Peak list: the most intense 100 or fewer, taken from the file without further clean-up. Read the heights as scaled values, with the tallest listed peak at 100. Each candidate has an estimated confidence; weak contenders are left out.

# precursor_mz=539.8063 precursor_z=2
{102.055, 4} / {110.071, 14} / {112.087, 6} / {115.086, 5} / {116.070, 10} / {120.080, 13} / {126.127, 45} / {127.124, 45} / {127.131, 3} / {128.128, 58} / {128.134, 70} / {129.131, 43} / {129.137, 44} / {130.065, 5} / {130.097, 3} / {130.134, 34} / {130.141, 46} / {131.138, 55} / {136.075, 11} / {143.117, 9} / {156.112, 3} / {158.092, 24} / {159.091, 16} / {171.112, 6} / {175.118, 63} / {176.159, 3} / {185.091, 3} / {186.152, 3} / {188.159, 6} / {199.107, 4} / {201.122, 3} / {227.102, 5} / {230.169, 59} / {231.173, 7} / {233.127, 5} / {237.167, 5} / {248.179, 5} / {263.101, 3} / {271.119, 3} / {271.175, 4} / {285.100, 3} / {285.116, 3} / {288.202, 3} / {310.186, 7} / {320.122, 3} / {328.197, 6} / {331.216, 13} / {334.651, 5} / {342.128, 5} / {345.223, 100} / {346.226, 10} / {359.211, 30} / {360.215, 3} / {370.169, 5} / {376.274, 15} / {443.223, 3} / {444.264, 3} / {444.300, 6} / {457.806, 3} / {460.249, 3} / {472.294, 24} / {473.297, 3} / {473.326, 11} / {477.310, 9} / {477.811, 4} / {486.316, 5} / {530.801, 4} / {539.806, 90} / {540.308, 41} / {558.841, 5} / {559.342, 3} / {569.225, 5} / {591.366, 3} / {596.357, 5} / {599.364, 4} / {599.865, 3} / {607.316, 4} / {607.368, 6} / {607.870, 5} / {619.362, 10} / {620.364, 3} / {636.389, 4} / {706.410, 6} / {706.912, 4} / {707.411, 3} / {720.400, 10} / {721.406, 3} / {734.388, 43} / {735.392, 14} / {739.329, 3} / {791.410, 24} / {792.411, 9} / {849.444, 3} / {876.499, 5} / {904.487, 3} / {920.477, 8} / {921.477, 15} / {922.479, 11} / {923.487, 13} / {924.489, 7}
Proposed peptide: (+229.16)-ELFDGLR
Chance of being right: 99%
Mods: a TMT 6/10/11-plex tag on the N-terminus
Elemental formula: C46[13C]4H80N11[15N]O14
Explained intensity: 79%
Species: Mus musculus
Observed mass: 1077.598 Da
Order taken from the database: none
Annotation: 102.055 [immonium E] | 112.087 [immonium R-NH3] | 120.080 [immonium F] | 126.127 [reporter ion] | 127.124 [reporter ion] | 127.131 [reporter ion] | 128.128 [reporter ion] | 128.134 [reporter ion] | 129.131 [reporter ion] | 129.137 [reporter ion] | 130.134 [reporter ion] | 130.141 [reporter ion] | 131.138 [reporter ion] | 143.117 [int(GL-CO)] | 158.092 [y1-NH3] | 171.112 [int(GL)] | 175.118 [y1] | 230.169 [intact tag] | 231.173 [intact tag M+1] | 263.101 [int(FD)] | 271.175 [y2-NH3] | 288.202 [y2] | 320.122 [int(FDG)] | 328.197 [y3-NH3] | 331.216 [a1] | 345.223 [y3] | 346.226 [y3 M+1] | 359.211 [b1] | 360.215 [b1 M+1] | 443.223 [y4-NH3] | 444.300 [a2] | 460.249 [y4] | 472.294 [b2] | 473.297 [b2 M+1] | 530.801 [precursor-H2O^2+] | 539.806 [precursor^2+] | 540.308 [precursor^2+ M+1] | 591.366 [a3] | 607.316 [y5] | 619.362 [b3] | 620.364 [b3 M+1] | 720.400 [y6] | 721.406 [y6 M+1] | 734.388 [b4] | 735.392 [b4 M+1] | 791.410 [b5] | 792.411 [b5 M+1] | 876.499 [a6] | 904.487 [b6]

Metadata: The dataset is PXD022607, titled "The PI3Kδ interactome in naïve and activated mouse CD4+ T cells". Organism: Mus musculus. Recorded for this sample: material: CD4+ T cell blasts; extract: streptavidin affinity purification; mixed: p110δ-AviTag vs control pull-down, unstimulated vs TCR-stimulated. The digestion used trypsin. The instrument in this experiment was Q Exactive Plus; ions were fragmented by HCD.